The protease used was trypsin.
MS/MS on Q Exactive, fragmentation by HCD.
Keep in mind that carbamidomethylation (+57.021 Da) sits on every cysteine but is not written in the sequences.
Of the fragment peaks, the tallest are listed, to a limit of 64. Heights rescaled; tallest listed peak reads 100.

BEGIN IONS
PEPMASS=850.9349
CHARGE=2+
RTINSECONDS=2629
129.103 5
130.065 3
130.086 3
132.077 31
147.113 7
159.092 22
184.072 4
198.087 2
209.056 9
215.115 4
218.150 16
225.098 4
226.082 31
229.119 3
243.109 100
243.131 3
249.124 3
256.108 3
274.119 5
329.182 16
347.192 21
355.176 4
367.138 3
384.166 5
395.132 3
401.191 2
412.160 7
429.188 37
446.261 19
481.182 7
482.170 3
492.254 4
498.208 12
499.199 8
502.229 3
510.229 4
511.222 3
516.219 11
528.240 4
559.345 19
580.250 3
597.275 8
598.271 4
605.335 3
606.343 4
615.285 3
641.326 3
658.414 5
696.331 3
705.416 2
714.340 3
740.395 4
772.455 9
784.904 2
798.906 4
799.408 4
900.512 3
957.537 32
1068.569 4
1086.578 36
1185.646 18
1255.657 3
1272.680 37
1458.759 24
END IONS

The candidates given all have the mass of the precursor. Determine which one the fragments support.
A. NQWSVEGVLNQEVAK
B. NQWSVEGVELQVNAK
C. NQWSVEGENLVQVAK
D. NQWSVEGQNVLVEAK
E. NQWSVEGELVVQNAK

NQWSVEGQNVLVEAK, candidate D.

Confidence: almost certain
Annotation: {"129.103": "y1-H2O", "130.086": "y1-NH3", "147.113": "y1", "159.092": "immonium W", "215.115": "a2", "218.150": "y2", "225.098": "b2-H2O", "226.082": "b2-NH3", "229.119": "internal VE", "243.109": "b2", "256.108": "internal WS-H2O", "274.119": "internal WS", "329.182": "y3-H2O", "347.192": "y3", "401.191": "a3", "412.160": "b3-NH3", "429.188": "b3", "446.261": "y4", "498.208": "b4-H2O", "502.229": "internal WSVE", "516.219": "b4", "559.345": "y5", "597.275": "b5-H2O", "615.285": "b5", "658.414": "y6", "772.455": "y7", "784.904": "y14-H2O++", "900.512": "y8", "957.537": "y9", "1068.569": "y10-H2O", "1086.578": "y10", "1185.646": "y11", "1255.657": "y12-NH3", "1272.680": "y12", "1458.759": "y13"}